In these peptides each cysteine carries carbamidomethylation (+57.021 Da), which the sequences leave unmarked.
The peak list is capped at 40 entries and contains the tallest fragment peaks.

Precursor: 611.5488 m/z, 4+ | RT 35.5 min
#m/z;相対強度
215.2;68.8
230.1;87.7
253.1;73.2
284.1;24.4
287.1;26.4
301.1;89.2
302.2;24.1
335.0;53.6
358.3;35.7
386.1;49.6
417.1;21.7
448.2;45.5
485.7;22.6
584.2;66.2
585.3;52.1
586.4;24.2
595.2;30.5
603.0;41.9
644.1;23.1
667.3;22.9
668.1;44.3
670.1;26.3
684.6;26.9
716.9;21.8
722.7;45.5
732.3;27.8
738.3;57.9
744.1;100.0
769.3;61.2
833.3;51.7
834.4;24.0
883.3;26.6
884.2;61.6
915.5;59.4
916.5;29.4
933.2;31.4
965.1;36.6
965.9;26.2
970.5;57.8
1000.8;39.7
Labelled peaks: y2 (335.0) | y3 (448.2) | y4 (585.3) | y5 (732.3) | y6 (833.3) | y6^2+ (417.1) | y15^2+ (915.5) | y16^2+ (965.1) | y17^2+ (1000.8) | b2 (215.2) | a3 (301.1) | b7-18 or y17^3+ (667.3) | y12^2+ or y19^3+ (744.1) | y4 iso1 (586.4) | y6 iso1 (834.4)
Hits:
1. TINDAVADRPDDLTITM(+15.99)HICR: 99%
Calculated mass: 2442.1631 Da | Share of listed intensity explained: 41% | Bond coverage: 9 of 20 | Protein: Uncharacterized protein YxjH (yxjH, P42319) | Species: Bacillus subtilis

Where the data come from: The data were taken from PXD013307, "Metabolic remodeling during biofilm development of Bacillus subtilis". Sample origin: Bacillus subtilis subsp. subtilis NCIB 3610 = ATCC 6051 = DSM 10. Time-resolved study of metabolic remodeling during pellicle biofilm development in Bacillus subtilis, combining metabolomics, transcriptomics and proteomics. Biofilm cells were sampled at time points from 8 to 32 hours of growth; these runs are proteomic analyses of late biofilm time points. Recorded for this sample: strain: NCIB 3610; material: pellicle biofilm cells; time: 32 h. Protein cleavage by trypsin. Fragmentation technique: HCD. The fragment scans are low resolution (about ±0.5 m/z).